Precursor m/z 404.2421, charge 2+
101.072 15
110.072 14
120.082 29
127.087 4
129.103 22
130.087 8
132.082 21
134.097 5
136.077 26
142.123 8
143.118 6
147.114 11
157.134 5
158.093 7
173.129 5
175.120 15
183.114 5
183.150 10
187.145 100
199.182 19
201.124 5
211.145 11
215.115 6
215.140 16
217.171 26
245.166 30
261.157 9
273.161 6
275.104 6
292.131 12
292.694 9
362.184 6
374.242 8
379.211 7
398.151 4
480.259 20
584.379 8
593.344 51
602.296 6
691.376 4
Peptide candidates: {"TILTFGR": 0.98}
PTMs: none | Chemical formula: C37H62N10O10 | Share of listed intensity explained: 44% | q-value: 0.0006 | Species: Candida albicans | Order not fixed by the main ion series: T1-I2, F5-G6
Fragment matches: immonium F = 120.082; y1-NH3 = 158.093; y1 = 175.120; a2 = 187.145; y2-NH3 = 215.115; b2 = 215.140; y3-NH3 = 362.184; y3 = 379.211; y4 = 480.259; y5 = 593.344

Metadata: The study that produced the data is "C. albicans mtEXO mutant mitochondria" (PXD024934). Source organism: Candida albicans. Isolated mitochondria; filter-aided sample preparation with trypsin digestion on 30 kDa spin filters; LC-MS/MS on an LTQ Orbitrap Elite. The sample: material: isolated mitochondria; extract: FASP trypsin digest. Proteins were subjected to digestion with trypsin. These are HCD spectra acquired on LTQ Orbitrap Elite.